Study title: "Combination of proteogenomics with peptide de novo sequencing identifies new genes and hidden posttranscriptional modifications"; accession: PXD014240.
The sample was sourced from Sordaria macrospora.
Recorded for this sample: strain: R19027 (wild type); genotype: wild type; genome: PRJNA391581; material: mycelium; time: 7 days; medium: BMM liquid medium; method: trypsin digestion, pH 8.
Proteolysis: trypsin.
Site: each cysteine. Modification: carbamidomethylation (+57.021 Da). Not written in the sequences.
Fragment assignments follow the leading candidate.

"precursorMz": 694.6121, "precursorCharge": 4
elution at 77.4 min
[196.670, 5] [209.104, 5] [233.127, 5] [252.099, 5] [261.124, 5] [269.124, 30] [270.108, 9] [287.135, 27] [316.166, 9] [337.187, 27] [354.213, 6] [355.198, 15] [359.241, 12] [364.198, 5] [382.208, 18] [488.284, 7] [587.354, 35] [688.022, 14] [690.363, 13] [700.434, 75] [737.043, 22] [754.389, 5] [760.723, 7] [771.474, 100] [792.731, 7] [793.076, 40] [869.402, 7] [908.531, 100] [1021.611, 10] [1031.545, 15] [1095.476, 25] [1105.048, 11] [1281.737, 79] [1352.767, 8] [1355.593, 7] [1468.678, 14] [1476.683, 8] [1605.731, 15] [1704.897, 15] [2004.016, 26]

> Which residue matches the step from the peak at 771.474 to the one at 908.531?
For a gap of 137.057, the match is histidine (H), with residue mass 137.059.

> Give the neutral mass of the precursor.
First m/z − 1.00728, then × 4: 2774.419 Da.

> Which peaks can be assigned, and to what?
359.241: y3
488.284: y4
587.354: y5
700.434: y6
771.474: y7
908.531: y8
1021.611: y9
1281.737: y11
1352.767: y12
1704.897: y15
2004.016: y18
792.731: y22 3+
287.135: b3
269.124: b3-H2O
270.108: b3-NH3
382.208: b4-H2O
754.389: b8-H2O
1476.683: b15-H2O
869.402: b17-NH3 2+
690.363: precursor-NH3 4+
209.104: HA internal
233.127: PY-CO internal
261.124: PY internal
316.166: PAF internal

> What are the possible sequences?
QGTIPAFGPSDHNTAPYLHAIVEALR
ID confidence: 0.99
Not ruled out: none

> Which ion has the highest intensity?
At m/z 908.531 the ion is y8, which denotes the last 8 residues (HAIVEALR), charge 1+.

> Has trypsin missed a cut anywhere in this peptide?
There are none.